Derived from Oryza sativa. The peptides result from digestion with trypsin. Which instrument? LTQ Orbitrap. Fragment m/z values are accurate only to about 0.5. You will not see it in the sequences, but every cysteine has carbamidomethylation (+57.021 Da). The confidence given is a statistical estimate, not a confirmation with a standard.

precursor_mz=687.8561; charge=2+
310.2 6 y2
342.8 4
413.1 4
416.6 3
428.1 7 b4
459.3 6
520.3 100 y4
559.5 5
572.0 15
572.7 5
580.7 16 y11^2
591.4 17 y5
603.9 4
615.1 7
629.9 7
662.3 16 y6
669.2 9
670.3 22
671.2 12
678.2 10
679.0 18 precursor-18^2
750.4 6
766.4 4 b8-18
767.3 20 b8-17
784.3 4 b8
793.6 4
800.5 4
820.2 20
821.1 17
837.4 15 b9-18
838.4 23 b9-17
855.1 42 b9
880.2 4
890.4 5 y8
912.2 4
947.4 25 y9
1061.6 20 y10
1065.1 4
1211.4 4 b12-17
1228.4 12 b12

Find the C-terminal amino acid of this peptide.
Lysine [K].

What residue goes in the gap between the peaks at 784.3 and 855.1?
gap=70.8; residue=alanine (A); residue mass=71.0

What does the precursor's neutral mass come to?
Neutral mass: 1373.698 Da; formula: (m/z − 1.00728) × 2.

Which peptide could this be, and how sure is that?
VDVNGNNAAPLYK, 0.99

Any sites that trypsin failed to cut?
No, none.